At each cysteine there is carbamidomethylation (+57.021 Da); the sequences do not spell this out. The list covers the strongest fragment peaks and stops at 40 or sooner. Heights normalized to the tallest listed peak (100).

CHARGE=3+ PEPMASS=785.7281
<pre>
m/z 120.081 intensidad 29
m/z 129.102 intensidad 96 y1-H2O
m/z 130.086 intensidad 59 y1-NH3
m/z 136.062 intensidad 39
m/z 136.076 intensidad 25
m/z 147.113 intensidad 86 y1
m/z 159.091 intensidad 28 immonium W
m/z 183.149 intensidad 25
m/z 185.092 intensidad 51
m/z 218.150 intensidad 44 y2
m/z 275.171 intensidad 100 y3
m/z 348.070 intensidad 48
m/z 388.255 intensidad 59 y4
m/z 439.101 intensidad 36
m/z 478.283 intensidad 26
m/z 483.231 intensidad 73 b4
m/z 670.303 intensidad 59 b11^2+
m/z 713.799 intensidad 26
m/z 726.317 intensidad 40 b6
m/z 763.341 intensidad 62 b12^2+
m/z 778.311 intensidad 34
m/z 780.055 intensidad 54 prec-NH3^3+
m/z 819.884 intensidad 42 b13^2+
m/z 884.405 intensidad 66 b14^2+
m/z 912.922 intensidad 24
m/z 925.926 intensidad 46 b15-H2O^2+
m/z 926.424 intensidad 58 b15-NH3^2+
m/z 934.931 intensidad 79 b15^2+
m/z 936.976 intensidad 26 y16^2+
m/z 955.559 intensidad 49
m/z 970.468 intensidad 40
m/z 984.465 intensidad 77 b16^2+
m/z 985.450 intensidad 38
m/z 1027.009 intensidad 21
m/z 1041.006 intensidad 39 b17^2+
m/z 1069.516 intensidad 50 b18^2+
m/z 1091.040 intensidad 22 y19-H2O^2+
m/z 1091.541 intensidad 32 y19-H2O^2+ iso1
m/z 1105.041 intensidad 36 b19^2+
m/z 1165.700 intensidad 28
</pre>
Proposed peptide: RNPDQDREAQEWIETVLGAK
Confidence: firm
Formula: C100H159N31O35 | Monoisotopic mass: 2354.1615 Da | Order taken from the database: R1-D4, Q5-D6, R7-E11

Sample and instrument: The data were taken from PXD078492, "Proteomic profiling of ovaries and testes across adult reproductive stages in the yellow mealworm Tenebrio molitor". Taxonomy: Tenebrio molitor. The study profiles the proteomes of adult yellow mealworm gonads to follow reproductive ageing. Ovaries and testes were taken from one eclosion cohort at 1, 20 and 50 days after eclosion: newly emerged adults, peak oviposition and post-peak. Sample details: material: ovary; time: 1 days post-eclosion. enzyme=trypsin. Measured on Q Exactive HF (HCD).